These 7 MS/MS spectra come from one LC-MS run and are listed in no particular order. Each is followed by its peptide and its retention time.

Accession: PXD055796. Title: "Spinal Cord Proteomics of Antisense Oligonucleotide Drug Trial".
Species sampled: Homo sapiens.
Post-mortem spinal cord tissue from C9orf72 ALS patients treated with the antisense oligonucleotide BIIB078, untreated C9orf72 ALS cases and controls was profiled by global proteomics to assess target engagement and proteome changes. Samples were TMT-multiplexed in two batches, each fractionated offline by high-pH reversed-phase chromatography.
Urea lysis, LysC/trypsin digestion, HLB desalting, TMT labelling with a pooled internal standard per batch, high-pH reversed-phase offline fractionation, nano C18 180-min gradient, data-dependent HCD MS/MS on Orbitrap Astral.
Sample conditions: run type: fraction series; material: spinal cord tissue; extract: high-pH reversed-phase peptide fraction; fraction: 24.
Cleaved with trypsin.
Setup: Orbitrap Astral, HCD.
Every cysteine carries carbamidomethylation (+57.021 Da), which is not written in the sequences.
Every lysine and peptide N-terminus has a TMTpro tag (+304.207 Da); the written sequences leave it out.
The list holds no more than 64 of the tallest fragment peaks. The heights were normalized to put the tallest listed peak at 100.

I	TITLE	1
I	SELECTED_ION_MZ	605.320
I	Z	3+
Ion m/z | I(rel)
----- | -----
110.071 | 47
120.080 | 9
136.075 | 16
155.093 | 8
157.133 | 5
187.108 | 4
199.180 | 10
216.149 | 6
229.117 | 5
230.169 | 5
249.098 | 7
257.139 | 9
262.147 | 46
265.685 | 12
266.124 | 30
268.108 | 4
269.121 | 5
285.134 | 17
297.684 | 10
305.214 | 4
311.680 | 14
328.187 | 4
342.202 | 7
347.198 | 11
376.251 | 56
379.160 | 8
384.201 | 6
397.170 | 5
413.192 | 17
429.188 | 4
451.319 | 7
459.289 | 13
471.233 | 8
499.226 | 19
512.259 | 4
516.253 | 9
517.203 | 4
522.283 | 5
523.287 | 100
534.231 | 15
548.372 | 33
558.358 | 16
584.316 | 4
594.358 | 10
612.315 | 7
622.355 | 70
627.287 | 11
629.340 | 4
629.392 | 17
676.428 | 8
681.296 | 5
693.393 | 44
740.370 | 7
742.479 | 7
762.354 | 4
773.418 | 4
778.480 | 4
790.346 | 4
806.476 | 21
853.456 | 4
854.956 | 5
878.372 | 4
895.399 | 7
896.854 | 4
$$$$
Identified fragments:
397.17,y3
534.23,y4
681.30,y5
895.40,y7
376.25,b1
523.29,b2
622.36,b3
693.39,b4
806.48,b5
773.42,b11++
854.96,b12++
379.16,y3-H2O
517.20,y4-NH3
762.35,y6-H2O
878.37,y7-NH3
459.29,b2-CH4SO
558.36,b3-CH4SO
629.39,b4-CH4SO
742.48,b5-CH4SO
594.36,a3
778.48,a5
229.12,internal-ID
257.14,internal-FH-CO
266.12,internal-HQ
285.13,internal-FH
328.19,internal-IDV
342.20,internal-LID
384.20,internal-VFH
413.19,internal-FHQ
429.19,internal-HQY
499.23,internal-DVFH
512.26,internal-VFHQ
110.07,imm(H)
120.08,imm(F)
136.08,imm(Y)
305.21,whole tag
Possible peptides: {"AM(ox)VALIDVFHQYS": "very strong, 99%"}
RT: 13.0 min

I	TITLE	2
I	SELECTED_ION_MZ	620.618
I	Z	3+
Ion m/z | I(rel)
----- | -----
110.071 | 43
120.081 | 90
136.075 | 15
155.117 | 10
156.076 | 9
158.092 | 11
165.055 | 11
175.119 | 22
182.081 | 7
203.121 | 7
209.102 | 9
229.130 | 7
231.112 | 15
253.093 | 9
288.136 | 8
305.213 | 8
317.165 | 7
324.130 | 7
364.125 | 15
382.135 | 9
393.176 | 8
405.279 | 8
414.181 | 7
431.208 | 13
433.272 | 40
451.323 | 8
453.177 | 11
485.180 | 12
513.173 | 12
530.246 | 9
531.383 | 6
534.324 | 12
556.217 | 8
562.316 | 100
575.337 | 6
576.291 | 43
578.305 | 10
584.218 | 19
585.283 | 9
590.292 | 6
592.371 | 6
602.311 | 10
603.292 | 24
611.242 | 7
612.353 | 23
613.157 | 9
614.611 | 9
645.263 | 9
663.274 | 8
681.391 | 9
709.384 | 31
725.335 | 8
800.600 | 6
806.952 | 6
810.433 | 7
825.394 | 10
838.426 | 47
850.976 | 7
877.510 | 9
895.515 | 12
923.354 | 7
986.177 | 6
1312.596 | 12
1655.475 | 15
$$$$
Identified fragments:
182.08,y1
663.27,y6
923.35,y8
433.27,b1
562.32,b2
709.38,b3
838.43,b4
1312.60,b8
725.34,b9++
393.18,y4-H2O
645.26,y6-H2O
453.18,y8-H2O++
405.28,a1
534.32,a2
681.39,a3
810.43,a4
614.61,precursor-H2O+++
209.10,internal-HA
253.09,internal-DH
324.13,internal-DHA
364.13,internal-EDH-H2O
382.14,internal-EDH
513.17,internal-MEDH
110.07,imm(H)
120.08,imm(F)
136.08,imm(Y)
305.21,whole tag
Possible peptides: {"QEFEVMEDHAGTY": "very strong, 99%"}
RT: 6.8 min

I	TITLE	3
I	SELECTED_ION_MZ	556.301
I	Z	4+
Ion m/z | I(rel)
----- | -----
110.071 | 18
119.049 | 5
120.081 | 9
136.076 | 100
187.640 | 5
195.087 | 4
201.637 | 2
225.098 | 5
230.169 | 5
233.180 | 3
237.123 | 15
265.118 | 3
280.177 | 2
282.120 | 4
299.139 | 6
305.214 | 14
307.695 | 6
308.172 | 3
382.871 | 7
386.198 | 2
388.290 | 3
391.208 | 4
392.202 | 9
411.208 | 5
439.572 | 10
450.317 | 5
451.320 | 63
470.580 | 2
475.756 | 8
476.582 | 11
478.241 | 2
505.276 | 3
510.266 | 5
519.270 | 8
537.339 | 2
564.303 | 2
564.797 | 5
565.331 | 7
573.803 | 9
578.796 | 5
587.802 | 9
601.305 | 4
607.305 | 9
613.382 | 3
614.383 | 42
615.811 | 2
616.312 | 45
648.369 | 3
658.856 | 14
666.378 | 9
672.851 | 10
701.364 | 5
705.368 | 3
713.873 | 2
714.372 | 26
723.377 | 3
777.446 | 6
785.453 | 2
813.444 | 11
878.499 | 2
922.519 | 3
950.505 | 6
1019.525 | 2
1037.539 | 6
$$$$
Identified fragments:
451.32,y1
614.38,y2
307.70,y2++
777.45,y3
878.50,y4
565.33,b2
666.38,b3
813.44,b4
950.51,b5
475.76,b5++
1037.54,b6
519.27,b6++
587.80,b7++
392.20,b7+++
616.31,b8++
411.21,b8+++
672.85,b9++
723.38,b10++
648.37,b3-H2O
1019.53,b6-H2O
510.27,b6-H2O++
578.80,b7-H2O++
607.31,b8-H2O++
714.37,b10-H2O++
537.34,a2
785.45,a4
195.09,internal-HG
225.10,internal-HS
237.12,internal-YT-CO
265.12,internal-YT
282.12,internal-SHG
308.17,internal-HGI
110.07,imm(H)
120.08,imm(F)
136.08,imm(Y)
305.21,whole tag
Possible peptides: {"PYTFHSHGITYYK": "very strong, 99%"}
RT: 4.4 min

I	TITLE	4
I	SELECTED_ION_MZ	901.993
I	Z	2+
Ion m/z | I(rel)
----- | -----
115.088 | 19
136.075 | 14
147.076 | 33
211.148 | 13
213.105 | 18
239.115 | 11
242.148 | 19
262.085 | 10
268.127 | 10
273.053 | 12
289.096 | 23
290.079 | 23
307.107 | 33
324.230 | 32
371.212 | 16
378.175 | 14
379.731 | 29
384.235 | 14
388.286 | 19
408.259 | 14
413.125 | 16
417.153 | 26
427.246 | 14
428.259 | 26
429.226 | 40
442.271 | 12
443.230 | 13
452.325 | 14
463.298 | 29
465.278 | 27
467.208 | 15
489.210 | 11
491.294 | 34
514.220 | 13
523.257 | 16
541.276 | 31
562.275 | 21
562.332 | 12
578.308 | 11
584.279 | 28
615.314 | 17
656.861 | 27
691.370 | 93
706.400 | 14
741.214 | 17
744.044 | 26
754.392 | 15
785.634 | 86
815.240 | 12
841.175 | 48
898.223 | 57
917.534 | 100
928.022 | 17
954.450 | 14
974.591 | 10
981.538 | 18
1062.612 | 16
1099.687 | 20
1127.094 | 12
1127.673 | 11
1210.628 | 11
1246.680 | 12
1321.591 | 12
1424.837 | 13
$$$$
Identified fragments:
147.08,y1
307.11,y2
491.29,b1
562.33,b2
691.37,b3
917.53,b5
1127.67,b7
289.10,y2-H2O
290.08,y2-NH3
417.15,y3-H2O
463.30,a1
1099.69,a7
324.23,internal-LLP
Possible peptides: {"WAELLPLLQQCQ": "very strong, 99%"}
RT: 16.4 min

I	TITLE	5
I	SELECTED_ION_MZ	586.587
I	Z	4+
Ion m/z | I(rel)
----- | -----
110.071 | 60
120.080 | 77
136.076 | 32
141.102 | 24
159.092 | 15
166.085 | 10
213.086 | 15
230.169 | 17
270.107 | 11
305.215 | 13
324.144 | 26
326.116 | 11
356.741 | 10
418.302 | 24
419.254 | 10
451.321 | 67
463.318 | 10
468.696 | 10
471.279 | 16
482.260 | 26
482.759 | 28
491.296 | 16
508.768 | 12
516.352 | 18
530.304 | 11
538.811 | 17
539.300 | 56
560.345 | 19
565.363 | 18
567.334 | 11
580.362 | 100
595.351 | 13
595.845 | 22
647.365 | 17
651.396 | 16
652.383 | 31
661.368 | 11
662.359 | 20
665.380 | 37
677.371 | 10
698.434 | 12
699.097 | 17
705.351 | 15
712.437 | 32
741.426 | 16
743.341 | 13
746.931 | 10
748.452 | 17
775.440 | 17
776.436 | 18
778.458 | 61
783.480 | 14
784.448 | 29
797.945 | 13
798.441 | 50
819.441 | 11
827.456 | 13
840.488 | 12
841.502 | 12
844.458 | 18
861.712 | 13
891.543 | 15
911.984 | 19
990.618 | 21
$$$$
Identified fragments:
451.32,y1
580.36,y2
651.40,y3
748.45,y4
677.37,y9++
665.38,b4
778.46,b5
891.54,b6
990.62,b7
741.43,b11++
798.44,b12++
560.35,b3-H2O
647.37,b4-H2O
463.32,a2
110.07,imm(H)
159.09,imm(W)
305.22,whole tag
Possible peptides: {"SVSSLIVWHPANPAEK": "very strong, 99%"}
RT: 9.3 min

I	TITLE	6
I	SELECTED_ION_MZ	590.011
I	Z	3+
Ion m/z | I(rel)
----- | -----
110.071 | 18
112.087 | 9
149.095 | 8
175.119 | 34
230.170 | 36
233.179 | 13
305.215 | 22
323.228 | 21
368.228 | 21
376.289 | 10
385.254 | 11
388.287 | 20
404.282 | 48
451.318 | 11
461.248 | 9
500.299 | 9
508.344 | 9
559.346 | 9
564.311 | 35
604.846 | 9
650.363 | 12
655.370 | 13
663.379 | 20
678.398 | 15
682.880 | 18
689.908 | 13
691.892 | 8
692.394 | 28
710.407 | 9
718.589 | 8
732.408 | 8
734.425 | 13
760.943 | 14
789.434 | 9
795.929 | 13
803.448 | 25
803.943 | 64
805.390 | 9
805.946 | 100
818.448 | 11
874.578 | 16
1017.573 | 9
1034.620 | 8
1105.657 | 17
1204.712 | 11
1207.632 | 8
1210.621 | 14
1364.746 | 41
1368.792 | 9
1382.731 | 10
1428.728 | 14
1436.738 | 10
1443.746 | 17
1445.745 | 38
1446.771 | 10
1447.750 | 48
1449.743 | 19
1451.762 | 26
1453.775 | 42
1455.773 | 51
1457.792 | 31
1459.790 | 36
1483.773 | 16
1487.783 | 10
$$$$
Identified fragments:
175.12,y1
385.25,y3
874.58,y5
1034.62,y6
1105.66,y7
1204.71,y8
1364.75,y9
682.88,y9++
404.28,b1
564.31,b2
663.38,b3
734.43,b4
692.39,b7++
368.23,y3-NH3
1017.57,y6-NH3
732.41,b8-NH3++
376.29,a1
650.36,internal-CGK
112.09,imm(R-NH3)
305.22,whole tag
Possible peptides: {"VCVACGKPIR": "very strong, 99%"}
RT: 3.3 min

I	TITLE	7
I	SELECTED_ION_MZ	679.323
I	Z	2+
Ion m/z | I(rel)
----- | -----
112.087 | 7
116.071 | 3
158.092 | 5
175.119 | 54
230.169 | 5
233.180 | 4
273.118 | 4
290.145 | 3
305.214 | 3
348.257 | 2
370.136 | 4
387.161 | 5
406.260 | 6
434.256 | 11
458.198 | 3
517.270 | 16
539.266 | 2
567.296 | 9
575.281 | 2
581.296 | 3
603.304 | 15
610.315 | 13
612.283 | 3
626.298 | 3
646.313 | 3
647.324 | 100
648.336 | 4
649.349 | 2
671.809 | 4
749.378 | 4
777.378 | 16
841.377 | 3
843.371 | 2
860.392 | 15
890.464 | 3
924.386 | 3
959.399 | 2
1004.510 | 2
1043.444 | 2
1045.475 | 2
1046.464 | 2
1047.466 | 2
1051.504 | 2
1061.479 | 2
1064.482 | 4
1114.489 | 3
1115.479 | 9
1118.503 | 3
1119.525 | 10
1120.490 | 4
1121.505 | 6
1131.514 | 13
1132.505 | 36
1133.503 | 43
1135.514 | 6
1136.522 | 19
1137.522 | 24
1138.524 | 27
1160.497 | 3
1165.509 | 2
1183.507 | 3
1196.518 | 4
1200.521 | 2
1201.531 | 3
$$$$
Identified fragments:
175.12,y1
290.15,y2
517.27,y4
646.31,y5
924.39,y7
434.26,b1
581.30,b2
841.38,b4
1183.51,b7
158.09,y1-NH3
273.12,y2-NH3
387.16,y3-NH3
860.39,y7-CH4SO
648.34,b3-CH4SO
777.38,b4-CH4SO
890.46,b5-CH4SO
1119.53,b7-CH4SO
1165.51,b7-H2O
406.26,a1
647.32,precursor-CH4SO++
112.09,imm(R-NH3)
305.21,whole tag
Possible peptides: {"EM(ox)MELNDR": "strong, 85%", "EMM(ox)ELNDR": "very weak, 15%"}
RT: 2.2 min